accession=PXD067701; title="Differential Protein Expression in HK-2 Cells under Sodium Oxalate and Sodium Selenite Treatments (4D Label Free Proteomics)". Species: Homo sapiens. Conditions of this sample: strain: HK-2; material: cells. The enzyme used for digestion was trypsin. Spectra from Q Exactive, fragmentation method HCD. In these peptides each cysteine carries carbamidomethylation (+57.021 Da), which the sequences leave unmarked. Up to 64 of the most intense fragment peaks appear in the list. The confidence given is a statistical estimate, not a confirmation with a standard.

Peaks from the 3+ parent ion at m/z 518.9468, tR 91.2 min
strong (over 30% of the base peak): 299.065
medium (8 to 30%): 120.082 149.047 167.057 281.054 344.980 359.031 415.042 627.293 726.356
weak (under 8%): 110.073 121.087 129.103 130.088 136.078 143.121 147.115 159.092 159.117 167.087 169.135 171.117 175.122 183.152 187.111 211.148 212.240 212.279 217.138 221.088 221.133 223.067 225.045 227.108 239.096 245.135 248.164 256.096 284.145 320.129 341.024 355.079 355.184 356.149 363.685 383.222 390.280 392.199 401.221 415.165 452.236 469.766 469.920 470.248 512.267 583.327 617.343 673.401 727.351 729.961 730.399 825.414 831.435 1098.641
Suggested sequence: FPWSVLVVDEAHR
Estimated probability: 85%
Precursor error: +12.5 ppm | Intensity explained: 17% | Cleavages seen: 8 of 12 | Protein: Chromodomain-helicase-DNA-binding protein 1-like (CHD1L, Q86WJ1) | Organism: Homo sapiens | Measured neutral mass: 1553.819 Da | Peptide ends: one end was not made by the enzyme
Fragment matches:
  120.082 imm F
  627.293 y5
  726.356 y6
  175.122 y1
  512.267 y4
  383.222 y3
  825.414 y7
  730.399 b6
  217.138 a2
  110.073 imm H
  159.092 imm W
  245.135 b2
  121.087 imm F iso1
  363.685 y6^2
  469.766 y8^2